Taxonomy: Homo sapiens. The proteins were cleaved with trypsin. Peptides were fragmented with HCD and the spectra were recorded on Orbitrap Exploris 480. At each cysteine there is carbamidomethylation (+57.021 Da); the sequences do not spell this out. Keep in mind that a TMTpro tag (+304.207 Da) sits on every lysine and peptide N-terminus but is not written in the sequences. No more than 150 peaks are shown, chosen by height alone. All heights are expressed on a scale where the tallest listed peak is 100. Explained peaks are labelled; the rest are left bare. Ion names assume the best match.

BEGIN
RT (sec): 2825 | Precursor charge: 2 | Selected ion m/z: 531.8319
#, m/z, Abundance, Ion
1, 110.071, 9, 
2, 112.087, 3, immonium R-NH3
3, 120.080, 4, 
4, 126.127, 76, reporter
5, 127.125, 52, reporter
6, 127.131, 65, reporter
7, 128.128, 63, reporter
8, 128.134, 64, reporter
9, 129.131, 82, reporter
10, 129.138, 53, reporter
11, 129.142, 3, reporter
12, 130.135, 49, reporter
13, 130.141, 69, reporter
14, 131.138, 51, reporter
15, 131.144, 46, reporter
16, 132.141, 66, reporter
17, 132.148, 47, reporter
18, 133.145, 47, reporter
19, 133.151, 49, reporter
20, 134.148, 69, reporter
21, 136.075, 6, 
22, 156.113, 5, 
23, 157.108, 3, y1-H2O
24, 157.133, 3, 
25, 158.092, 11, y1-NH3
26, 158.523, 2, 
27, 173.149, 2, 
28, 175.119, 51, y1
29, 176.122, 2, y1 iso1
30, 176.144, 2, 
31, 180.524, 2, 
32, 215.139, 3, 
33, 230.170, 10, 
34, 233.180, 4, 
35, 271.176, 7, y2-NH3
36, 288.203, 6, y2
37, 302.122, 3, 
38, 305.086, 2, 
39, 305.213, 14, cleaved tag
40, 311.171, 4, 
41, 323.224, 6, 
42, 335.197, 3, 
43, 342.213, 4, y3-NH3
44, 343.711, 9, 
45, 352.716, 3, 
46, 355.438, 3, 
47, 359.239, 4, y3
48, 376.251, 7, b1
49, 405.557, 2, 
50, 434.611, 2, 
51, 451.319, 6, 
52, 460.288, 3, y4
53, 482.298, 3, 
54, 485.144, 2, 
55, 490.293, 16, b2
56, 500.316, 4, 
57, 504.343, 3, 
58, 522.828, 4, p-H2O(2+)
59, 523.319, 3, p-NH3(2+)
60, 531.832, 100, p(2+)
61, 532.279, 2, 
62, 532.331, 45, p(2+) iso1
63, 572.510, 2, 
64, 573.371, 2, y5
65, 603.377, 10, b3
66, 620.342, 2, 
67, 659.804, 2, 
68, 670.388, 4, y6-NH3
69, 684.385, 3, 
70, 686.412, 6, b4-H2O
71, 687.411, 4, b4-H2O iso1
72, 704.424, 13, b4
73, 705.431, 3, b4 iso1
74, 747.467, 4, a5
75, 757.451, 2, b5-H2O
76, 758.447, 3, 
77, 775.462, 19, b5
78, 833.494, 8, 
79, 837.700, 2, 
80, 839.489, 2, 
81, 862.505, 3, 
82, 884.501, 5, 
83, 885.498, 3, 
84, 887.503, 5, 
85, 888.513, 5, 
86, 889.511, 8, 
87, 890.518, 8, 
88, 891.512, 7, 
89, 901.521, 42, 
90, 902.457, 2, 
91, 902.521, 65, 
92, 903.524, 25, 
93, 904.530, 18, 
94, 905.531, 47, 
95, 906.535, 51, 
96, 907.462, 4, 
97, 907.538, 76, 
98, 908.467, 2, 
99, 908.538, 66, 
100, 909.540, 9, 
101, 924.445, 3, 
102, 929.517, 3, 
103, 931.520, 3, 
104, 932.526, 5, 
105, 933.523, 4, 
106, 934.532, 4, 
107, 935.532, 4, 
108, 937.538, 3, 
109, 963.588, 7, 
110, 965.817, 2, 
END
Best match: ANITAIR
Confidence: good, 95%
Modified residues: only the fixed ones
Precursor error: -2.4 ppm
Explained intensity: 68%
Bonds covered: 6 of 6
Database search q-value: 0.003
Neutral mass: 1061.649 Da